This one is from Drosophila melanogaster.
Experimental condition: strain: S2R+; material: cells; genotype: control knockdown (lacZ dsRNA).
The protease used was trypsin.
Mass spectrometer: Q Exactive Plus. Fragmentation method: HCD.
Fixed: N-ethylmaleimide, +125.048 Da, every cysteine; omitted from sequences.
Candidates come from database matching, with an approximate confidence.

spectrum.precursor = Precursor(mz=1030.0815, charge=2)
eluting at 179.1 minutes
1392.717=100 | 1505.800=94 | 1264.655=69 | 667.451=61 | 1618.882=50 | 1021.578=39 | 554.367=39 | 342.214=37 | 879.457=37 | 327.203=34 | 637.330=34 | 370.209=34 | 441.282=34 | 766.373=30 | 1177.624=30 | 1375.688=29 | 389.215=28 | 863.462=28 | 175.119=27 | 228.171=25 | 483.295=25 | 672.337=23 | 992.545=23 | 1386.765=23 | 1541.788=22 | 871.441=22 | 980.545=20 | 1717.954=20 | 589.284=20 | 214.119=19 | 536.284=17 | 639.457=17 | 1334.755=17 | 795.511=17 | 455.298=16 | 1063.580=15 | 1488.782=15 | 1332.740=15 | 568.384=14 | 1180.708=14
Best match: VKNVLIQSNAILETFGNAK (confident)
Mods: none | Formula: C92H155N25O28 | Precursor error: +0.5 ppm | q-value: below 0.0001 | From protein: Unconventional myosin ID (Myo31DF, Q23978) | Location: 132-150 | Protein's organism: Drosophila melanogaster | Residues the ladder does not order: G16-K19
Peak assignments:
214.119 internal NV
228.171 b2
327.203 internal NVL
342.214 b3
389.215 y4
441.282 b4
455.298 internal KNVL
536.284 y5
554.367 b5
637.330 y6
639.457 a6
667.451 b6
766.373 y7
795.511 b7
879.457 y8
980.545 y18^2
992.545 y9
1021.578 precursor-NH3^2
1063.580 y10
1177.624 y11
1180.708 b11
1264.655 y12
1375.688 y13-NH3
1392.717 y13
1488.782 y14-NH3
1505.800 y14
1618.882 y15
1717.954 y16